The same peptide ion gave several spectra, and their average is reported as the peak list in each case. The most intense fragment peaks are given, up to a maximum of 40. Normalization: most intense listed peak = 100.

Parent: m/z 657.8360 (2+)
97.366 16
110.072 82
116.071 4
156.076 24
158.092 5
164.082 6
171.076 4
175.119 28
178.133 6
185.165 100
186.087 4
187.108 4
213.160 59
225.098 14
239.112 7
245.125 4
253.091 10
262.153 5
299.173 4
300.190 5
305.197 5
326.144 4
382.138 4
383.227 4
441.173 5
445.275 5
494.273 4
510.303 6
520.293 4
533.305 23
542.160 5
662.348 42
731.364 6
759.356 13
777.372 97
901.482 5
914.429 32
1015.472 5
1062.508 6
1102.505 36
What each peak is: 175.12 is y1 | 262.15 is y2 | 533.31 is y5 | 662.35 is y6 | 777.37 is y7 | 914.43 is y8 | 1015.47 is y9 | 1102.51 is y10 | 213.16 is b2 | 300.19 is b3 | 158.09 is y1-NH3 | 245.13 is y2-NH3 | 759.36 is y7-H2O | 383.23 is b4-H2O | 520.29 is b5-H2O | 185.17 is a2 | 187.11 is int. VS | 225.10 is int. HN[+0.9840]-CO | 239.11 is int. TH | 253.09 is int. HN[+0.9840] | 326.14 is int. STH | 382.14 is int. HN[+0.9840]E | 441.17 is int. STHN[+0.9840] | 110.07 is imm H
Putative peptide: LVSTHN[+0.9840]EASLSR (confident)
Chemical formula: C54H91N17O21; Monoisotopic mass: 1313.6575 Da; Share of listed intensity explained: 84%; Backbone bonds with an ion: 8 of 11; From protein: Bifunctional protein PutA (putA, P09546); Protein positions: 219-230; Organism: Escherichia coli; Order taken from the database: L1-V2, A8-L10

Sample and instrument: The sample comes from Escherichia coli. Precursors were fragmented using HCD.